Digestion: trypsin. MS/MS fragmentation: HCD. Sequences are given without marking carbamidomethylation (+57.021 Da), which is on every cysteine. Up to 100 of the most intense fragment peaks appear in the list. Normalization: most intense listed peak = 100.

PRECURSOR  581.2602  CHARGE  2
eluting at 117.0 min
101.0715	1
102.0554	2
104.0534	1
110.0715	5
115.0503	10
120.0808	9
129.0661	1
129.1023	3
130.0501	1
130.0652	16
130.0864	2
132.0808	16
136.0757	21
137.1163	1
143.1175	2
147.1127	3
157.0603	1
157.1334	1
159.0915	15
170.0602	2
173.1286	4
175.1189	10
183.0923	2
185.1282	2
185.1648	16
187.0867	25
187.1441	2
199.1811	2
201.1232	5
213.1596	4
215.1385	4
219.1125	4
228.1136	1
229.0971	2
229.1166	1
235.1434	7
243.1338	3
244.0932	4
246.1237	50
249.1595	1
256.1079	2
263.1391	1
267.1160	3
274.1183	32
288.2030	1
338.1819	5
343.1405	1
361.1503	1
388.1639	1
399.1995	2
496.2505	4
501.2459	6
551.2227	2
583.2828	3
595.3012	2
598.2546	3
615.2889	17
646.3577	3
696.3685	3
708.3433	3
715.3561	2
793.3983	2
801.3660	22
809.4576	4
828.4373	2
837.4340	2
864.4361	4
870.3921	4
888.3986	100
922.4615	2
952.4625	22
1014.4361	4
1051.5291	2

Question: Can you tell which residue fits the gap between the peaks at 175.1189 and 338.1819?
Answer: The gap comes to 163.0630. The residue that fits is tyrosine (Y), residue mass 163.0633.

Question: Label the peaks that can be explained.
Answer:
* 888.3986 = y6
* 246.1237 = a2
* 274.1183 = b2
* 801.3660 = y5
* 136.0757 = immonium Y
* 615.2889 = y4
* 159.0915 = immonium W
* 175.1189 = y1
* 501.2459 = y3
* 338.1819 = y2
* 870.3921 = y6-18
* 256.1079 = b2-18
* 551.2227 = int(SWNY)
* 343.1405 = b3-18
* 361.1503 = b3
* 388.1639 = int(SWN)

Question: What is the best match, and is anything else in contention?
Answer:
1) SWSWNYYR (confident)

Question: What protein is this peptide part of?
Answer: Sphingomyelin phosphodiesterase (SMPD1, P17405), residues 436 to 443.

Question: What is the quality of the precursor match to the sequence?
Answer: By calculation the m/z is 581.2592, which means an error of +1.6 ppm.

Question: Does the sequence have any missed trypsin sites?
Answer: No.